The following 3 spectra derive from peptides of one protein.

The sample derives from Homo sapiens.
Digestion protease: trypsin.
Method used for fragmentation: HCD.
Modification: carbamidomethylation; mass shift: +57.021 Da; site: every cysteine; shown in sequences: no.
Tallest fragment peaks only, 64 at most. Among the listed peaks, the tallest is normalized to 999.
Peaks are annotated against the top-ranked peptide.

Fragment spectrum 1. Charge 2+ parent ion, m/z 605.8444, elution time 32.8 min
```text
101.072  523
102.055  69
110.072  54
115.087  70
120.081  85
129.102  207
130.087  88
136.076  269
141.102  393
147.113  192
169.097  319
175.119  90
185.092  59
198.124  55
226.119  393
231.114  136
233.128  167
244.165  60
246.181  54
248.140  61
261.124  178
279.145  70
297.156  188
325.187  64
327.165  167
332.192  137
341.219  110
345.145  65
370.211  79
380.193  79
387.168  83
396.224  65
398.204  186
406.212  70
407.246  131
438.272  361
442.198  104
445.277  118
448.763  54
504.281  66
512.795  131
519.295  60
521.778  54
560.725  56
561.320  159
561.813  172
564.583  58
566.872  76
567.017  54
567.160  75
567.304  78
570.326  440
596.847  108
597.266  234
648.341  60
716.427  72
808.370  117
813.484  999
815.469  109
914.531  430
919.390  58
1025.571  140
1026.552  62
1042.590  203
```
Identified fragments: 147.113 is y1 | 332.192 is y3 | 445.277 is y4 | 716.427 is y7 | 813.484 is y8 | 407.246 is y8^2 | 914.531 is y9 | 1042.590 is y10 | 570.326 is y11^2 | 169.097 is b2 | 297.156 is b3 | 398.204 is b4 | 129.102 is y1-H2O | 130.087 is y1-NH3 | 448.763 is y9-H2O^2 | 1025.571 is y10-NH3 | 512.795 is y10-H2O^2 | 561.320 is y11-H2O^2 | 561.813 is y11-NH3^2 | 279.145 is b3-H2O | 380.193 is b4-H2O | 141.102 is a2 | 370.211 is a4 | 185.092 is int(PS) | 198.124 is int(PQ-CO) | 226.119 is int(PQ) | 327.165 is int(PQT) | 101.072 is Q immonium
Assignment: APQTPSALLGQK
Match confidence: 99%

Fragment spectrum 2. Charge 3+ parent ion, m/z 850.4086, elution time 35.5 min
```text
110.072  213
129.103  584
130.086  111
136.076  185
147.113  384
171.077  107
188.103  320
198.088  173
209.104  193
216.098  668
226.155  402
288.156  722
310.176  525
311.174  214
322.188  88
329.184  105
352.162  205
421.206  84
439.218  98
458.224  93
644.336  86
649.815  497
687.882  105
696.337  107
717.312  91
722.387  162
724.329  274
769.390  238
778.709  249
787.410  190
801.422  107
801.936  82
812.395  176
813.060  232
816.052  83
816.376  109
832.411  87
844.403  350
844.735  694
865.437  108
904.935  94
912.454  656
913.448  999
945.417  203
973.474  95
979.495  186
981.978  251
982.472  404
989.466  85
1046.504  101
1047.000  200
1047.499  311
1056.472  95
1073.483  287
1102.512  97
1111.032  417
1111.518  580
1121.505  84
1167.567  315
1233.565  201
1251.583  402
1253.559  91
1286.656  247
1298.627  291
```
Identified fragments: 147.113 is y1 | 310.176 is y2 | 439.218 is y3 | 717.312 is y5 | 816.376 is y6 | 945.417 is y7 | 1073.483 is y8 | 1298.627 is y10 | 649.815 is y10^2 | 913.448 is y15^2 | 981.978 is y16^2 | 1046.504 is y17^2 | 1111.032 is y18^2 | 1167.567 is y19^2 | 778.709 is y19^3 | 812.395 is y20^3 | 216.098 is b2 | 329.184 is b3 | 458.224 is b4 | 724.329 is b6 | 1251.583 is b11 | 129.103 is y1-H2O | 130.086 is y1-NH3 | 421.206 is y3-H2O | 1056.472 is y8-NH3 | 904.935 is y15-NH3^2 | 973.474 is y16-NH3^2 | 1102.512 is y18-NH3^2 | 198.088 is b2-H2O | 311.174 is b3-H2O | 1233.565 is b11-H2O | 989.466 is b17-H2O^2 | 1047.000 is b18-H2O^2 | 1047.499 is b18-NH3^2 | 1111.518 is b19-H2O^2 | 188.103 is a2 | 696.337 is a6 | 844.403 is precursor-H2O^3 | 844.735 is precursor-NH3^3 | 226.155 is int(PK) | 110.072 is H immonium | 136.076 is Y immonium | 982.472 is y16^2 13C
Assignment: NTLEEHPETSLPKQEVYDEYK
Match confidence: 99%

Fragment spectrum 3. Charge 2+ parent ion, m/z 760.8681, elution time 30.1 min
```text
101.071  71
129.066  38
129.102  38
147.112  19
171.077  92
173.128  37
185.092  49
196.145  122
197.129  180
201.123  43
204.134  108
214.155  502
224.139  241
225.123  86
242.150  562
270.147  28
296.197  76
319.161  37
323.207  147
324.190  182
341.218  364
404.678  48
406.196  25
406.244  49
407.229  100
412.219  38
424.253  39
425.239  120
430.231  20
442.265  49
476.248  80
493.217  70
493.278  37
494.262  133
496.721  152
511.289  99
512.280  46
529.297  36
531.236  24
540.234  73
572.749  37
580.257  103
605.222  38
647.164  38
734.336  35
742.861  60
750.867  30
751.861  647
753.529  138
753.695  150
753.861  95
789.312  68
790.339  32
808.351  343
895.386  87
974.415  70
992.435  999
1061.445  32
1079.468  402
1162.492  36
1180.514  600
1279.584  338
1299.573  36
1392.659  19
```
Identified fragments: 147.112 is y1 | 204.134 is y2 | 319.161 is y3 | 406.196 is y4 | 580.257 is y6 | 808.351 is y8 | 404.678 is y8^2 | 895.386 is y9 | 992.435 is y10 | 496.721 is y10^2 | 1079.468 is y11 | 540.234 is y11^2 | 1180.514 is y12 | 1279.584 is y13 | 1392.659 is y14 | 242.150 is b2 | 341.218 is b3 | 442.265 is b4 | 529.297 is b5 | 129.102 is y1-H2O | 790.339 is y8-H2O | 974.415 is y10-H2O | 531.236 is y11-H2O^2 | 224.139 is b2-H2O | 225.123 is b2-NH3 | 323.207 is b3-H2O | 324.190 is b3-NH3 | 424.253 is b4-H2O | 425.239 is b4-NH3 | 511.289 is b5-H2O | 101.071 is a1 | 214.155 is a2 | 751.861 is precursor-H2O^2 | 173.128 is int(VT-CO) | 185.092 is int(SP) | 201.123 is int(VT) | 605.222 is int(PMSSSD)
Assignment: QLVTSPSPMSSSDGK
Match confidence: 99%

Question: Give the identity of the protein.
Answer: DNA-binding protein RFX7 (RFX7, Q2KHR2).

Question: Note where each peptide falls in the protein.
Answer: NTLEEHPETSLPKQEVYDEYK (114-134), QLVTSPSPMSSSDGK (375-389), APQTPSALLGQK (561-572).

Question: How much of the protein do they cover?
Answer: 3%, that is 48 of 1460 residues.